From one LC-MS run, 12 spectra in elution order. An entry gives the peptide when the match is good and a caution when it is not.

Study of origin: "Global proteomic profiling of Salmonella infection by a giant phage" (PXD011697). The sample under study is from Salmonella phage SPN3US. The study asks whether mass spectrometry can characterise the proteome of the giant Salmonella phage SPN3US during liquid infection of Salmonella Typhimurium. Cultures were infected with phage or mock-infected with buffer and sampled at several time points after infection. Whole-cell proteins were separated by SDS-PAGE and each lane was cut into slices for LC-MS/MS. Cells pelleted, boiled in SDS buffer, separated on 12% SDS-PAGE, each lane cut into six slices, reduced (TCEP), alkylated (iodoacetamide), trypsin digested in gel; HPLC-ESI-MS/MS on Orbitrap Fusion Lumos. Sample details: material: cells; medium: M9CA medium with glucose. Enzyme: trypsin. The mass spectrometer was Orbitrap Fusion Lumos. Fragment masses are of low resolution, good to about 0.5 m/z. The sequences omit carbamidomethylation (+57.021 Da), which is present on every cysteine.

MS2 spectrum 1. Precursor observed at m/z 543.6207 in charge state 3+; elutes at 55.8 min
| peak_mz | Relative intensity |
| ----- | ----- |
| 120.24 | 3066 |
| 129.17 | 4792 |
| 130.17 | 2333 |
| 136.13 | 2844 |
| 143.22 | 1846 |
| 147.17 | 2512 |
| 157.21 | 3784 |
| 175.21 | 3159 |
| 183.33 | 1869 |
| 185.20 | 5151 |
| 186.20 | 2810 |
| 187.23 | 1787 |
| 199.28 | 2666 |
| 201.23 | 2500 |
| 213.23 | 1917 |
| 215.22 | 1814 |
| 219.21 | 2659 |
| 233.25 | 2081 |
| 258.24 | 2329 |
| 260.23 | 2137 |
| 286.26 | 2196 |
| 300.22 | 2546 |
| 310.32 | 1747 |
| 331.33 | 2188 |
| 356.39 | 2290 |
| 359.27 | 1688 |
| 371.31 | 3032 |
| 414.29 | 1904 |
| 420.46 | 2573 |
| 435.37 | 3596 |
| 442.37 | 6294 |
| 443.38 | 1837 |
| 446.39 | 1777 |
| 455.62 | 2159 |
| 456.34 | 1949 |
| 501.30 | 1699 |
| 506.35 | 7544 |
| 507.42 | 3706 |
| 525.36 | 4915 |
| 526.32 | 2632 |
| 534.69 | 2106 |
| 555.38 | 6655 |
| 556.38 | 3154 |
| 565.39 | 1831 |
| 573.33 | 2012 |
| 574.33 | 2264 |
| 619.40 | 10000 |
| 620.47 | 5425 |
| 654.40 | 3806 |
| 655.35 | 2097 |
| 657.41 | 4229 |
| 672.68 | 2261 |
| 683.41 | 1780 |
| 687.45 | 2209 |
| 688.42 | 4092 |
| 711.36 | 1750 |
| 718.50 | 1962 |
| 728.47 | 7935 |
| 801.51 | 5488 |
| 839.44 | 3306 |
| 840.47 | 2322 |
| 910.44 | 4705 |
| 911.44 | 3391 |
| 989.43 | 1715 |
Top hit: TPTPQEGQAVLALM[Oxidation]R via the M+1 peak, probability 98%
Modifications: oxidation on M14
Monoisotopic mass: 1626.8399 Da
Backbone bonds with an ion: 11 of 14
Labelled peaks:
y1-H2O	157.21
y1	175.21
b2	199.28
b3	300.22
y5^2+	310.32
b7^2+	356.39
b8^2+	420.46
y3	435.37
y4	506.35
b5	525.36
y5	619.40
y5 M+1	620.47
b6	654.40
b6 M+1	655.35
b7	711.36
y6	718.50
b8	839.44
b9	910.44
b9 M+1	911.44

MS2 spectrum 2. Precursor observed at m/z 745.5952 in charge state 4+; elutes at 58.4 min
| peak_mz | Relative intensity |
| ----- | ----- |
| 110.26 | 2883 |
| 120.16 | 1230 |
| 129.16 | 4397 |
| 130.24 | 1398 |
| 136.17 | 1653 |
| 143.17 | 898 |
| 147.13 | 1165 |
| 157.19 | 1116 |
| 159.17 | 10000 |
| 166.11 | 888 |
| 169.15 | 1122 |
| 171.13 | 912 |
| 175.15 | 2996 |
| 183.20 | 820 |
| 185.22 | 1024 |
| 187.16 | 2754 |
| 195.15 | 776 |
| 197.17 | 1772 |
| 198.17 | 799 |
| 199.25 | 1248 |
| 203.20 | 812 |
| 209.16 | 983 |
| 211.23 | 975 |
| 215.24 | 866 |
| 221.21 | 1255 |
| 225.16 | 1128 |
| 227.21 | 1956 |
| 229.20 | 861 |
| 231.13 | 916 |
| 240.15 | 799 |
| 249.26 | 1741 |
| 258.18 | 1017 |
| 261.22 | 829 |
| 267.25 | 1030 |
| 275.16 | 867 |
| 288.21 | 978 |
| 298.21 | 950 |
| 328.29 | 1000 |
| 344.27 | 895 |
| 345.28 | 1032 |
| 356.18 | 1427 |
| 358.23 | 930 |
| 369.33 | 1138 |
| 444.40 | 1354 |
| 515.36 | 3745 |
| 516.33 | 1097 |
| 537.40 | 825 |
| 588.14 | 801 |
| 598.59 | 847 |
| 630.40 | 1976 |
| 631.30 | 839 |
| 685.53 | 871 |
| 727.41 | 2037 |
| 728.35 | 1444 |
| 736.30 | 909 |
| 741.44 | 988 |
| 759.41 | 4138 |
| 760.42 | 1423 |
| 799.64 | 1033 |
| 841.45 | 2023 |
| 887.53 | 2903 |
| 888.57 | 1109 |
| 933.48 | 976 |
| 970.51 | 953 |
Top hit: SVM[Oxidation]TFGISHHTDDTGSDTWKEDGLVAR via the M+1 peak, probability 98%
Modifications: oxidation on M3
Monoisotopic mass: 2977.3512 Da
Backbone bonds with an ion: 9 of 26
Labelled peaks:
Imm-F	120.16
y1-H2O	157.19
Imm-W	159.17
b2-H2O	169.15
y1	175.15
b2	187.16
y2-NH3	229.20
y5^2+	258.18
y3	345.28
y8^2+	444.40
y5	515.36
y5 M+1	516.33
y9^2+	537.40
y6	630.40
y6 M+1	631.30
y7-H2O	741.44
y7	759.41
y7 M+1	760.42
y8	887.53
y8 M+1	888.57
y17^2+	933.48

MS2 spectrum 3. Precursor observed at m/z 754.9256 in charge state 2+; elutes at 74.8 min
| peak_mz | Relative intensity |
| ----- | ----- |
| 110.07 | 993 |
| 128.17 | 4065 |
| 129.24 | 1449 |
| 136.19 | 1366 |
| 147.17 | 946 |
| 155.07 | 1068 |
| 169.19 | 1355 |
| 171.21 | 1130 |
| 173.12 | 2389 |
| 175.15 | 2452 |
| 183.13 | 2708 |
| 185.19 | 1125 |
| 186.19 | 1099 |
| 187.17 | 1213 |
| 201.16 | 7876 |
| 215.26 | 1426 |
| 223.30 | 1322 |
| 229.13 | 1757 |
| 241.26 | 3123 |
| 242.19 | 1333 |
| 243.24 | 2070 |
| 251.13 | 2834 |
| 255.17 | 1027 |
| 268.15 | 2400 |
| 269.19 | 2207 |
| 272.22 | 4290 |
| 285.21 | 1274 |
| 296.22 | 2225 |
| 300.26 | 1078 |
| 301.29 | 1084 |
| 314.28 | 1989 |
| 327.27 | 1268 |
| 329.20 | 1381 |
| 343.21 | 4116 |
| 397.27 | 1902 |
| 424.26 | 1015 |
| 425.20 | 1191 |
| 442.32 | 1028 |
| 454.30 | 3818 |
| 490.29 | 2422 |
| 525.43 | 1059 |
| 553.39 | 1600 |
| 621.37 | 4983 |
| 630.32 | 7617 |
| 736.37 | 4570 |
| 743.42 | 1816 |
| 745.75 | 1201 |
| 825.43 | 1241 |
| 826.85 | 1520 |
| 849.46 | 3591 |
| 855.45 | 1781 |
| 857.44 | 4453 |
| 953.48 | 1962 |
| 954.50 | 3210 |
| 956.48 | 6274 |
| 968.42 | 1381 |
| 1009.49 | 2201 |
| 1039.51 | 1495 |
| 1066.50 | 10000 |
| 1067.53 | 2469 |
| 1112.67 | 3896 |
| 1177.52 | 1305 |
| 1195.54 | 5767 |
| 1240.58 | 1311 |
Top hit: [Acetyl]-LLQGVVNIPTQER, probability 85%
Modifications: acetylation on the N-terminus
Monoisotopic mass: 1507.8358 Da
Precursor mass error: +0.5 ppm
Backbone bonds with an ion: 8 of 12
Labelled peaks:
a1	128.17
y1	175.15
a2	241.26
b2-H2O	251.13
b2	269.19
b3	397.27
b4	454.30
a5	525.43
b5	553.39
y5	630.32
y6	743.42
y7	857.44
y8	956.48
y10	1112.67
y11	1240.58

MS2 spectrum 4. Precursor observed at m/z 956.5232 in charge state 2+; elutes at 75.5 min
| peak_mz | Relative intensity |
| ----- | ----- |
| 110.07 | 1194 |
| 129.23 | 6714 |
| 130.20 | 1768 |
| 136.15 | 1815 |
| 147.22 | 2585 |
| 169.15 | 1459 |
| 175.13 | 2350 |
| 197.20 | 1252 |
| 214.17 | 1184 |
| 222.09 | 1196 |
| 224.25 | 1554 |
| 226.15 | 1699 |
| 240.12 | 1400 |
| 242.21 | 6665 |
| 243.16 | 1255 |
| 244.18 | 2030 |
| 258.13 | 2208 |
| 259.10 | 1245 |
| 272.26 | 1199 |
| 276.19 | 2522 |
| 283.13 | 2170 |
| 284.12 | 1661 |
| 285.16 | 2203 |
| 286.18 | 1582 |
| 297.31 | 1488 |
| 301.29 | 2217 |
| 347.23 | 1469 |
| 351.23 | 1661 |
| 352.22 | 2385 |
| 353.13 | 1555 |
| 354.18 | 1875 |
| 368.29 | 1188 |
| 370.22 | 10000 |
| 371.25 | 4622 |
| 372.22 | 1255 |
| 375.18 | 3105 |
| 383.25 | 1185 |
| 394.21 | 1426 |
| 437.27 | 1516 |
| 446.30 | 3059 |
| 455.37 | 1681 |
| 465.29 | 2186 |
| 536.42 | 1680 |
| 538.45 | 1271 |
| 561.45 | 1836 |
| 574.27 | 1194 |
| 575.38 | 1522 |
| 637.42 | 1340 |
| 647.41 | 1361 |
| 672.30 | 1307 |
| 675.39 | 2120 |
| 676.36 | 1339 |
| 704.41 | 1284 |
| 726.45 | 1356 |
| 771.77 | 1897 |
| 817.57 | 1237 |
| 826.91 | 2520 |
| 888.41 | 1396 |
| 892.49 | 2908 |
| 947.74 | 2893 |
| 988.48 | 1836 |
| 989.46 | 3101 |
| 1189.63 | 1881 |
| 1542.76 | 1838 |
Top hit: LKQPANATVTAIEQ[Deamidated]AVEK, probability 95%
Modifications: deamidation on Q14
Monoisotopic mass: 1911.0313 Da
Precursor mass error: +0.3 ppm
Backbone bonds with an ion: 13 of 17
Labelled peaks:
y1-H2O	129.23
y1	147.22
a2	214.17
b2-H2O	224.25
b2	242.21
y2-H2O	258.13
y2	276.19
b3-H2O	352.22
b3	370.22
y3	375.18
y4	446.30
b5	538.45
y5	575.38
y6	704.41
y7	817.57
y8	888.41
prec-H2O^2+	947.74
y9	989.46
y11	1189.63
y15	1542.76

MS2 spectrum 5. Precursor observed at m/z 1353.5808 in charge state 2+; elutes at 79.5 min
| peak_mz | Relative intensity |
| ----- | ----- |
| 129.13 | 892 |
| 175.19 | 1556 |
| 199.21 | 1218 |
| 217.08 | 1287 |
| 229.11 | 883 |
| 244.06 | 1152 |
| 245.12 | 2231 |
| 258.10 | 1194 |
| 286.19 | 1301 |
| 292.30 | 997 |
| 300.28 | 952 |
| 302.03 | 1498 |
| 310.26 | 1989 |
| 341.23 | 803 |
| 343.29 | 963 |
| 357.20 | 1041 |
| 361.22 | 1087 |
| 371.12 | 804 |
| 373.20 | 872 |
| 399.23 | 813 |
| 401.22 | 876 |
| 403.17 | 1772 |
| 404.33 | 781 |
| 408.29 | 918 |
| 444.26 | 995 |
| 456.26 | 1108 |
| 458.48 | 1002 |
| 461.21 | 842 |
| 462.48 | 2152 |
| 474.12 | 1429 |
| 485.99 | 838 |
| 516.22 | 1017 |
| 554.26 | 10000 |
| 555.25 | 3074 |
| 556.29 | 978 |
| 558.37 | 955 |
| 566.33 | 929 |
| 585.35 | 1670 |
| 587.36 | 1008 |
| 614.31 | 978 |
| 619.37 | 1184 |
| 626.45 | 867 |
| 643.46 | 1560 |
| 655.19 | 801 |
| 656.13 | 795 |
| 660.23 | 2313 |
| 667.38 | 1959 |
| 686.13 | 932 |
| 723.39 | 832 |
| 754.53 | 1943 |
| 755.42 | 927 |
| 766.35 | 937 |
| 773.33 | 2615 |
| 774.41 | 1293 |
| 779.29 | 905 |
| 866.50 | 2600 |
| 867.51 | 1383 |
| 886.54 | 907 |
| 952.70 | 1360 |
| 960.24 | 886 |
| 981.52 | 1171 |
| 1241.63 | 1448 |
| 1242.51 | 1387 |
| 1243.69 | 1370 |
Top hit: TDADAADLITSDCDPYDSGFITGER via the M+1 peak, probability 99%
Modifications: only the fixed ones
Monoisotopic mass: 2704.1446 Da
Backbone bonds with an ion: 12 of 24
Labelled peaks:
y1	175.19
b2	217.08
y2-H2O	286.19
y3	361.22
b4	403.17
y4-H2O	444.26
b5-H2O	456.26
b5	474.12
b7	660.23
b8	773.33
b8 M+1	774.41
y7	779.29
y8	866.50
y8 M+1	867.51
b9	886.54
y9	981.52
y11	1241.63
y11 M+1	1242.51

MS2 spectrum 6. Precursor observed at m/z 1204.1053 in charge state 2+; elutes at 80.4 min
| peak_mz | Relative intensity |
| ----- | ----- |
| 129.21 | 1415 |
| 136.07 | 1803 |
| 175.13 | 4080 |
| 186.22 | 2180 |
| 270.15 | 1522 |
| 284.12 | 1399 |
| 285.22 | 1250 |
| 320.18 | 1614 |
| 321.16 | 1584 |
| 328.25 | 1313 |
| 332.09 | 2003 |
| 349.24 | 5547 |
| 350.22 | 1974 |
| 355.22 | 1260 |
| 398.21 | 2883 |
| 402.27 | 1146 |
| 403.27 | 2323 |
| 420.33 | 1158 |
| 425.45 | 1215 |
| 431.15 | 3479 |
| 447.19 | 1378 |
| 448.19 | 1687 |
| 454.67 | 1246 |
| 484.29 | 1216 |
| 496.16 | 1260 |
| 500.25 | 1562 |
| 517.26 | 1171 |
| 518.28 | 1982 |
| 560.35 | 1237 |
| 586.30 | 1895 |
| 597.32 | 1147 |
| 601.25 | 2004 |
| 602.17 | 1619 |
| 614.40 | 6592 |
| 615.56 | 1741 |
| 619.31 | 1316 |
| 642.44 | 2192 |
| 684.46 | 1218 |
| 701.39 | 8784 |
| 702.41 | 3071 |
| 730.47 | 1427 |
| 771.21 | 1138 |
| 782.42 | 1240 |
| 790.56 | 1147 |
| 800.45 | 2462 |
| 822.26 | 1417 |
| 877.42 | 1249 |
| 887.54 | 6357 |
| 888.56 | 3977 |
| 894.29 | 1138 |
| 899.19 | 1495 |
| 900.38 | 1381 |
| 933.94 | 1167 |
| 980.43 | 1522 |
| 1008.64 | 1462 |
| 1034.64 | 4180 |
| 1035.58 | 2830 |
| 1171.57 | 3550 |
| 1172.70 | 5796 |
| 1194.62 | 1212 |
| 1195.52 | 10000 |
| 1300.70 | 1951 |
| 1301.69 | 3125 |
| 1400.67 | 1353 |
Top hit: QGYVSTEELVEHFSVSPQTIR via the M+1 peak, probability 99%
Modifications: none
Monoisotopic mass: 2405.1863 Da
Backbone bonds with an ion: 12 of 20
Labelled peaks:
Imm-Y	136.07
y1	175.13
b2	186.22
y2-H2O	270.15
b3-NH3	332.09
b3	349.24
a4	420.33
b4-NH3	431.15
b4	448.19
y4-NH3	500.25
b5-H2O or y4	517.26
b5-NH3	518.28
y10^2+	586.30
y5-NH3	597.32
y5	614.40
y5 M+1	615.56
b6-NH3	619.31
y6-NH3	684.46
y6	701.39
y6 M+1	702.41
y7	800.45
b8-NH3	877.42
y8	887.54
y8 M+1	888.56
b8	894.29
y9	1034.64
y9 M+1	1035.58
y10	1171.57
prec-H2O^2+	1194.62
prec-NH3^2+	1195.52
y11	1300.70

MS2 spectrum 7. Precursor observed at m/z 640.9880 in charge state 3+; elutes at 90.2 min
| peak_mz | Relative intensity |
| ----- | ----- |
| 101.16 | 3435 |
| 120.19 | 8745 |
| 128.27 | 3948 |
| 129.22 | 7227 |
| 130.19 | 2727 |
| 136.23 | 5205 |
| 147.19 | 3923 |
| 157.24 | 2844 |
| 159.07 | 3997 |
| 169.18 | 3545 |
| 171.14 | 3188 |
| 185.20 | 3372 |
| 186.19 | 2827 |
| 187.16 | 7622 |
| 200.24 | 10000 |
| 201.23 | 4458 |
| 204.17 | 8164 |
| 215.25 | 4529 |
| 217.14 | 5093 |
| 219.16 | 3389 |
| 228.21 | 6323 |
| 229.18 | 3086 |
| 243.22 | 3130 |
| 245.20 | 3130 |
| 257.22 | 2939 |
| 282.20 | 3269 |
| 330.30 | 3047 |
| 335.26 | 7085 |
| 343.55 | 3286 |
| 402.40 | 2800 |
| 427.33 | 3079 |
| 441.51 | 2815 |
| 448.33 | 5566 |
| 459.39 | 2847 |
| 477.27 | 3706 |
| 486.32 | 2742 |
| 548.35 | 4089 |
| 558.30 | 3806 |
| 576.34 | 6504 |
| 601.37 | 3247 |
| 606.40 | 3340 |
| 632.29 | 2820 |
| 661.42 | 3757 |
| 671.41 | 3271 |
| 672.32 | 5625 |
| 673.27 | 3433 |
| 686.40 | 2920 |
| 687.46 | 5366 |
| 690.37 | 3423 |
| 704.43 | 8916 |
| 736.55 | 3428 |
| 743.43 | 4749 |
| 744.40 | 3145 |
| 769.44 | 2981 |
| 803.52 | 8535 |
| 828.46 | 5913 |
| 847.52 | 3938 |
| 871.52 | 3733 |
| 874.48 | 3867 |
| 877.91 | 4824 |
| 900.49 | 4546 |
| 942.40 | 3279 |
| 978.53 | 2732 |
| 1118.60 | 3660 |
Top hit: FATQQNLDEAVQQLMGK, probability 99%
Modifications: none
Monoisotopic mass: 1919.9411 Da
Precursor mass error: +0.6 ppm
Backbone bonds with an ion: 8 of 16
Labelled peaks:
Imm-F	120.19
y1	147.19
y2	204.17
b2	219.16
y3	335.26
y7^2+ or b7^2+	402.40
y4 or b4	448.33
b5-H2O or y5-H2O	558.30
y5 or b5	576.34
y6-H2O	686.40
b6	690.37
y6	704.43
y7	803.52
y8	874.48
y10 or b10	1118.60

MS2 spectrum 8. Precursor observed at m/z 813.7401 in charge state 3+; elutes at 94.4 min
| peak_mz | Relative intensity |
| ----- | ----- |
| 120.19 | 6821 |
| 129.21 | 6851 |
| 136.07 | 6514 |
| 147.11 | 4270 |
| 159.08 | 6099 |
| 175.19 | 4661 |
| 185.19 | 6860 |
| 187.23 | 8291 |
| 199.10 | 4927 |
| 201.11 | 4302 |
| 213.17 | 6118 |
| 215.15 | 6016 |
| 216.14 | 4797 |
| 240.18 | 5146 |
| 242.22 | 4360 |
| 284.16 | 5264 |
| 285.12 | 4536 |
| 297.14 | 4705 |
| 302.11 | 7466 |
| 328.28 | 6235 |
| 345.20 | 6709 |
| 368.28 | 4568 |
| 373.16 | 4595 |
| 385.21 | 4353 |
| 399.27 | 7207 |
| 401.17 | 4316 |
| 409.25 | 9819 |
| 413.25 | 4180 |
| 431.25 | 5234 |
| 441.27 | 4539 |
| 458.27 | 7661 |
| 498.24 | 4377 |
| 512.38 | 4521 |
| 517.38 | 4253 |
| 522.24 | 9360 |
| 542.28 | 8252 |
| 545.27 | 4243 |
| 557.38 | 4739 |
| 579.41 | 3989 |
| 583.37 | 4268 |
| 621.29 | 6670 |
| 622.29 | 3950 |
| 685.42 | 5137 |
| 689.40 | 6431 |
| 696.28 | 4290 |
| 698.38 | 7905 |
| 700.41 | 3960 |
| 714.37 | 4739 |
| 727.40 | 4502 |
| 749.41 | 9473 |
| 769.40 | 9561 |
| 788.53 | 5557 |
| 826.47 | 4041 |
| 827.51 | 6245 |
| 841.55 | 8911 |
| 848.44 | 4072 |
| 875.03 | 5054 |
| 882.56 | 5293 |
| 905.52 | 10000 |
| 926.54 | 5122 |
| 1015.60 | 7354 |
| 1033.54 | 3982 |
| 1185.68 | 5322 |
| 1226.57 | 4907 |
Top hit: EQGVNSVFSQLSEQGVQVLSM[Oxidation]R via the M+1 peak, probability 90%
Modifications: oxidation on M21
Monoisotopic mass: 2437.1907 Da
Backbone bonds with an ion: 9 of 21
Labelled peaks:
Imm-F	120.19
y1	175.19
y3	409.25
y4	522.24
y5	621.29
b7	714.37
y6	749.41
y7	848.44
y8	905.52
b19^2+	1015.60
y9	1033.54

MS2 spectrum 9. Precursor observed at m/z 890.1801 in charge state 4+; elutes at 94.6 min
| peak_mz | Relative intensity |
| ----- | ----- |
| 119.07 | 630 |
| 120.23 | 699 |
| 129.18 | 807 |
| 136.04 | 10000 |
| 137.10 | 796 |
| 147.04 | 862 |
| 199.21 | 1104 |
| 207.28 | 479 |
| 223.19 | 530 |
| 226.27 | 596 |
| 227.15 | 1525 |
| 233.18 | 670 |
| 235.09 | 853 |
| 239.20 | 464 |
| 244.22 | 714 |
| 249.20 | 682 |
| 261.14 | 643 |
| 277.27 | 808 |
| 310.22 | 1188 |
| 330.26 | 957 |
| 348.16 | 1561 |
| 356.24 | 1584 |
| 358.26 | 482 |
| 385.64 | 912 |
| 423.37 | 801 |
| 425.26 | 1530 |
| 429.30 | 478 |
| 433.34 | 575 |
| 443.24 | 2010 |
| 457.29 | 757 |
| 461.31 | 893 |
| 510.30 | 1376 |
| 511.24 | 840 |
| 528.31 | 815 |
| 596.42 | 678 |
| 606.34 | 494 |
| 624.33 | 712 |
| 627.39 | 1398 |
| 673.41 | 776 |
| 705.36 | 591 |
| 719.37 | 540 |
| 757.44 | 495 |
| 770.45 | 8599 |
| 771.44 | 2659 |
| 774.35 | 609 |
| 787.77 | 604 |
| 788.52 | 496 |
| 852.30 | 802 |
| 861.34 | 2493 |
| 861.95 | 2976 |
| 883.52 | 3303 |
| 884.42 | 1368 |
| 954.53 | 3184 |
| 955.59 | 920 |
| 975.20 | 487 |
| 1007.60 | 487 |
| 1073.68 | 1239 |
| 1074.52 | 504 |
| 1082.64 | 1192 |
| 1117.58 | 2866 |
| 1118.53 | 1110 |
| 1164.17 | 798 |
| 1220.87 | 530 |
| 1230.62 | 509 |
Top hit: DKNVAVFDTAFHQTM[Oxidation]PEESYLYALPYSLYK via the M+1 peak, probability 99%
Modifications: oxidation on M15
Monoisotopic mass: 3555.6908 Da
Backbone bonds with an ion: 18 of 29
Labelled peaks:
Imm-F	120.23
y1-H2O	129.18
Imm-Y	136.04
y1	147.04
b2-NH3	227.15
b2	244.22
y2	310.22
a3	330.26
b3	358.26
y6^2+	385.64
y3	423.37
a4	429.30
b4	457.29
y4	510.30
b5	528.31
b6	627.39
y5	673.41
b7-NH3	757.44
y6	770.45
y6 M+1	771.44
b7	774.35
b15^2+	861.34
y7	883.52
y7 M+1	884.42
y8	954.53
y8 M+1	955.59
b19-H2O^2+	1073.68
b19^2+	1082.64
y9	1117.58
y9 M+1	1118.53
b20^2+	1164.17
b21^2+	1220.87
y10	1230.62

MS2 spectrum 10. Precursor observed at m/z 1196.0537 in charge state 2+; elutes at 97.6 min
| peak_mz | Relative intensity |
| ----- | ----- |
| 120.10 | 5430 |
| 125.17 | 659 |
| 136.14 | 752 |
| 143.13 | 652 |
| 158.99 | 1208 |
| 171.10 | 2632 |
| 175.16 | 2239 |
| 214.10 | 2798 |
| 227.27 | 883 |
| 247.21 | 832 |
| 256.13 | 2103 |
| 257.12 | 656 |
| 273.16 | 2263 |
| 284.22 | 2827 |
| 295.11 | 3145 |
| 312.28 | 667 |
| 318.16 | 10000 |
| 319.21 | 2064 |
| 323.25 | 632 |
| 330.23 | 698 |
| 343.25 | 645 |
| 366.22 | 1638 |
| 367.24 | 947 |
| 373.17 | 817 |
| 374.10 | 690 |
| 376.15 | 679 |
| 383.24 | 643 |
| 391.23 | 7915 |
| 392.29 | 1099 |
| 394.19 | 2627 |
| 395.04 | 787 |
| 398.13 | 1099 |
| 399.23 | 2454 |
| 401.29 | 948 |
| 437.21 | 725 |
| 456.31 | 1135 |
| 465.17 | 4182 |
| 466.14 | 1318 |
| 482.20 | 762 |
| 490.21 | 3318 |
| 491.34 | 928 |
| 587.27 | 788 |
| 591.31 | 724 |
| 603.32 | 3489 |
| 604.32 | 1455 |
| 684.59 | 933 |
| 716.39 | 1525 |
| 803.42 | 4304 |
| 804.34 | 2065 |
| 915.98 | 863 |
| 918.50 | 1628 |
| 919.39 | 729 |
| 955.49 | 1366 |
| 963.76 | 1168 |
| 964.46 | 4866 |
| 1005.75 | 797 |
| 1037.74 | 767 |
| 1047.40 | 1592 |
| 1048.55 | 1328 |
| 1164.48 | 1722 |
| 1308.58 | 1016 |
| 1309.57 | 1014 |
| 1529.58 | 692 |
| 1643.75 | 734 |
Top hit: VAFM[Oxidation]PWNGYN[Deamidated]FEDSILVSER, probability 75%; alternatively VAFM[Oxidation]PWN[Deamidated]GYNFEDSILVSER, probability 15%
Labelled peaks (top candidate):
Imm-F	120.10
Imm-Y	136.14
a2	143.13
Imm-W	158.99
b2	171.10
y1	175.16
b3	318.16
y3-H2O	373.17
y3	391.23
y3 M+1	392.29
a4	437.21
b4	465.17
b4 M+1	466.14
y4	490.21
y4 M+1	491.34
y5	603.32
y5 M+1	604.32
y6	716.39
y7	803.42
y7 M+1	804.34
y8	918.50
b8	919.39
y17^2+	1037.74
y9	1047.40
y9 M+1	1048.55
y11	1309.57
y13	1529.58
y14	1643.75

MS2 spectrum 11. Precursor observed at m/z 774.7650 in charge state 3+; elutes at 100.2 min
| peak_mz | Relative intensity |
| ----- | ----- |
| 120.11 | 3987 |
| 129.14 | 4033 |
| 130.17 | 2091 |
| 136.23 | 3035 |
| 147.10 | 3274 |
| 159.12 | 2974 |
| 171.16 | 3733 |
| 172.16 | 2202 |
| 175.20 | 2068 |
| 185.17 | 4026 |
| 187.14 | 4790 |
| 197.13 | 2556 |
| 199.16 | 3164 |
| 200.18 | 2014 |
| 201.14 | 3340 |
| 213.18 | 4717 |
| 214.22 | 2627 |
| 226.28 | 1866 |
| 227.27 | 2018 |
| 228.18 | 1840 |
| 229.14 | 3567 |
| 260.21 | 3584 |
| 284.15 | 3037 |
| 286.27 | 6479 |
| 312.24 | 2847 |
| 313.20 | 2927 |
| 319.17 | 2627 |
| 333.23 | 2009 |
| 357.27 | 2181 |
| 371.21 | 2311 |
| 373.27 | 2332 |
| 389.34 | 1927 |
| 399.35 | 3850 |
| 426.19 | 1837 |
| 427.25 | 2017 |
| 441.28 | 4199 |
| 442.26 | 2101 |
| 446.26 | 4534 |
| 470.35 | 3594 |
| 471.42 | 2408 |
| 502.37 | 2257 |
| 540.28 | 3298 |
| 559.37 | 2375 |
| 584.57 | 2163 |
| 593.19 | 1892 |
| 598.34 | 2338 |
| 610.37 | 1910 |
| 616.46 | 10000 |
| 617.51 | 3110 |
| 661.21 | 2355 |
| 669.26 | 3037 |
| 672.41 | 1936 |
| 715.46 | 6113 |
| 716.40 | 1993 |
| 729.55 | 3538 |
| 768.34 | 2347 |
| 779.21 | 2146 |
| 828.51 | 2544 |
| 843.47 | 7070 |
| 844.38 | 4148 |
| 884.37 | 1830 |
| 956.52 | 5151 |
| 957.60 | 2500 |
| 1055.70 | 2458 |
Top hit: SVVLAQPMPDVEVLNGGLEILK via the M+1 peak, probability 99%
Modifications: none
Monoisotopic mass: 2320.2712 Da
Backbone bonds with an ion: 15 of 21
Labelled peaks:
y1-H2O	129.14
y1	147.10
a2	159.12
b2	187.14
y2	260.21
b3	286.27
y3	373.27
b4	399.35
b5	470.35
y4	502.37
y11^2+	593.19
b6	598.34
y6	672.41
y7	729.55
y8	843.47
y8 M+1	844.38
y9	956.52
y9 M+1	957.60
y10	1055.70

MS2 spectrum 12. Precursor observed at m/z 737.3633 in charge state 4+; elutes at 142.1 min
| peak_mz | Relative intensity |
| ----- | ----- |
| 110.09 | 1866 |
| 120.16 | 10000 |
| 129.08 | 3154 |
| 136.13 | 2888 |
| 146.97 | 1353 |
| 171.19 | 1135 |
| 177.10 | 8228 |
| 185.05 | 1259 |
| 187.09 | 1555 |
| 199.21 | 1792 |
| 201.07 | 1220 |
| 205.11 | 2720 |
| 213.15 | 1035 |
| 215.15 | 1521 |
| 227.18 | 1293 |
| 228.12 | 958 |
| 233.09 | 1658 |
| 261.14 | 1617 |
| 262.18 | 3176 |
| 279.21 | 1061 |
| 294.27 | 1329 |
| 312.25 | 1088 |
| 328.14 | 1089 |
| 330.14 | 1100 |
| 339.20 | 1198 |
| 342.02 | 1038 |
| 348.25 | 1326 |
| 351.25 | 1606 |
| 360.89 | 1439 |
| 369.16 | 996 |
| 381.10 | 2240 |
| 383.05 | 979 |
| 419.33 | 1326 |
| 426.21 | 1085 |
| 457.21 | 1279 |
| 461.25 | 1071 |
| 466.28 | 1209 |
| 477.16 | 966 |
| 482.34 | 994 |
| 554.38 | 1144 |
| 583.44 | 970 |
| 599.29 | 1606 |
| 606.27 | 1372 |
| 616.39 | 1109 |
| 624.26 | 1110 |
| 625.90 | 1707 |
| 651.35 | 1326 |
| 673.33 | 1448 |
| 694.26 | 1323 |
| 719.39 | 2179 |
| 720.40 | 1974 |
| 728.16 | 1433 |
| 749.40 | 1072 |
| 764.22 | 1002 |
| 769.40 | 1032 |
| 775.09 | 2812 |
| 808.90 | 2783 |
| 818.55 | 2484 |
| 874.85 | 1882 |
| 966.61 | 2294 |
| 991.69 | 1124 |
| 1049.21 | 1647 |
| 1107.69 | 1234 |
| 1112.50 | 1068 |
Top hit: GFGFITPEDGSKDVFVHFSAIQTN[Deamidated]GFK, probability 95%
Modifications: deamidation on N24
Monoisotopic mass: 2945.4236 Da
Precursor mass error: +0.2 ppm
Backbone bonds with an ion: 8 of 26
Labelled peaks:
Imm-H	110.09
Imm-F	120.16
y1-H2O	129.08
a2	177.10
b2-H2O	187.09
b2	205.11
b3	262.18
y2	294.27
y6^2+	348.25
y3	351.25
y4	466.28
y11^2+	625.90
y9	966.61